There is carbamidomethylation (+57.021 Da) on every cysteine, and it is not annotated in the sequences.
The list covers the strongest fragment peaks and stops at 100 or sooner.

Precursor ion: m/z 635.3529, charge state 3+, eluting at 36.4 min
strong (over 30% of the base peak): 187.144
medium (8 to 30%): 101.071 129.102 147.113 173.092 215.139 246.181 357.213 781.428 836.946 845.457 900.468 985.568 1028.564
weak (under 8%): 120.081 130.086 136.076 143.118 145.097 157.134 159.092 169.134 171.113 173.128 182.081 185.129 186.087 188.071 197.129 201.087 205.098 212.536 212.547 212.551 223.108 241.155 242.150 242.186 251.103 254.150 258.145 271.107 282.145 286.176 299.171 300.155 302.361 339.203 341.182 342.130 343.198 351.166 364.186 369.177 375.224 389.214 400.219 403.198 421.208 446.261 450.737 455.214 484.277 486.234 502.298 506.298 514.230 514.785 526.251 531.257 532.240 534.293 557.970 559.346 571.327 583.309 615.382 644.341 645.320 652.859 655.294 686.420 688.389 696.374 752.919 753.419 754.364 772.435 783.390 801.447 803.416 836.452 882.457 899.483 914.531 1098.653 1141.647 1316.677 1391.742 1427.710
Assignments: 147.113 = y_1 +K, 246.181 = y_2 +V, 375.224 = y_3 +Q[+0.9840], 446.261 = y_4 +A, 559.346 = y_5 +L, 688.389 = y_6 +E, 803.416 = y_7 +D, 900.468 = y_8 +P, 450.737 = y_8²⁺, 1028.564 = y_9 +K, 514.785 = y_9²⁺, 1141.647 = y_10 +L, 571.327 = y_10²⁺, 652.859 = y_11²⁺ +Y, 1391.742 = y_12 +S, 696.374 = y_12²⁺, 752.919 = y_13²⁺ +L, 781.428 = y_14²⁺ +G, 845.457 = y_15²⁺ +Q, 215.139 = b_2 +TL, 343.198 = b_3 +Q, 400.219 = b_4 +G, 129.102 = y_1-H2O, 130.086 = y_1-NH3, 357.213 = y_3-H2O, 882.457 = y_8-H2O, 644.341 = y_11-NH3²⁺, 836.452 = y_15-H2O²⁺, 836.946 = y_15-NH3²⁺, 197.129 = b_2-H2O, 583.309 = b_6-NH3, 187.144 = a_2, 143.118 = GL-CO internal, 157.134 = LA-CO internal, 171.113 = GL internal, 173.092 = AQ[+0.9840]-CO internal, 185.129 = LA internal, 186.087 = QG internal, 201.087 = AQ[+0.9840] internal, 223.108 = SY-CO internal, 242.150 = LQ internal, 242.186 = LK internal, 251.103 = SY internal, 258.145 = GLS internal, 299.171 = LQG internal, 300.155 = AQ[+0.9840]V internal, 341.182 = KPD internal, 342.130 = PDE internal, 364.186 = LSY internal, 421.208 = GLSY internal, 455.214 = PDEL internal, 526.251 = PDELA internal, 655.294 = PDELAQ[+0.9840] internal, 101.071 = Imm-Q, 136.076 = Imm-Y, 753.419 = y_13²⁺ 13C
Peptide call: TLQGLSYLKPDELAQ[+0.9840]VK, probability 0.99
PTMs: deamidation on Q15
Elemental formula: C86H142N20O28
Theoretical neutral mass: 1903.0302 Da
Cleavages seen: 15 of 16
Order taken from the database: T1-L2

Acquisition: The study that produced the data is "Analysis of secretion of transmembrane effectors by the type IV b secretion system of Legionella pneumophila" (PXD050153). The sample was prepared from Legionella pneumophila. Digestion of the proteins employed trypsin. The fragmentation method was HCD, and the measurements were made on Q Exactive.